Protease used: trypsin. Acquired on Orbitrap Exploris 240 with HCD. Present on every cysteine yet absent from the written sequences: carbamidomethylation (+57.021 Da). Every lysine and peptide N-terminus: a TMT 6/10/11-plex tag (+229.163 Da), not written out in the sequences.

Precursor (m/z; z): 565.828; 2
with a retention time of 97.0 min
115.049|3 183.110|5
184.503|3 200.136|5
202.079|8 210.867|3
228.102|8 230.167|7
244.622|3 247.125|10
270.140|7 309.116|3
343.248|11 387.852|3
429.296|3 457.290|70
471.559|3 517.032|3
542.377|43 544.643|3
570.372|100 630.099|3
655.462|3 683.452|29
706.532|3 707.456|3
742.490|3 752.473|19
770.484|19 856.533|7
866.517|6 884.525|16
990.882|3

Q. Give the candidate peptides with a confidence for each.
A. LNIISNLD, firm

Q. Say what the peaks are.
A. b3 (570.372) | b2 (457.290) | a3 (542.377) | b4 (683.452) | b5-H2O (752.473) | b5 (770.484) | b6 (884.525) | b1 (343.248) | y2 (247.125) | int SN (202.079) | cleaved tag (230.167) | a6 (856.533) | b6-H2O (866.517) | a2 (429.296) | a4 (655.462) | a5 (742.490)

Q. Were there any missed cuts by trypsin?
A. No missed cleavages.

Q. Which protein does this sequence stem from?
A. Serine/threonine-protein phosphatase 2A 65 kDa regulatory subunit A alpha isoform (Ppp2r1a, Q76MZ3), residues 382 to 389 (shared; other genes: 1).

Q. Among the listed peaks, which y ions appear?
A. y2.

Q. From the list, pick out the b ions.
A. b1, b2, b3, b4, b5 and b6.